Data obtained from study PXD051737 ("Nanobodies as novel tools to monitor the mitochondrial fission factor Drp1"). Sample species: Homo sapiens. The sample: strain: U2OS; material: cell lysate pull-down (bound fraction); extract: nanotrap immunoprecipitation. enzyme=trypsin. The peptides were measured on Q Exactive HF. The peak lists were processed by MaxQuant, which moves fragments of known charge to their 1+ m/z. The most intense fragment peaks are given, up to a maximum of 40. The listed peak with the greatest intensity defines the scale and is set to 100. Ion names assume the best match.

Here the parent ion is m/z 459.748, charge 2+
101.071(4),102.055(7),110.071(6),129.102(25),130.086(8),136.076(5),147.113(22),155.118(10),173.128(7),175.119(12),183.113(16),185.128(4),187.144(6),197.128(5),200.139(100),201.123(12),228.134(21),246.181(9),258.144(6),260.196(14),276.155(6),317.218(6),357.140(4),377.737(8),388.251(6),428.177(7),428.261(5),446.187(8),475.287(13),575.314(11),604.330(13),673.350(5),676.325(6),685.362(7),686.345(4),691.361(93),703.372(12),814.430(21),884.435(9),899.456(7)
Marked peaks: a2 (200.139); y7 (691.361); y1-H2O (129.102); y1 (147.113); b2 (228.134); LS-H2O internal (183.113); y5 (475.287); y6 (604.330); LS internal (201.123); y2 (246.181); y1-NH3 (130.086); LS-CO internal (173.128); Imm-E (102.055); y3 (317.218); y4 (388.251); y7-H2O (673.350)
Best match: NLSESAAVK (99%)
PTMs: none; Calculated mass: 917.4818 Da; Bond coverage: 7 of 8; Protein match: Parkinson disease protein 7 (PARK7, Q99497); Precursor neutral mass: 917.481 Da; Termini: one end was not made by the enzyme; Residues whose order the peaks leave open: N1-L2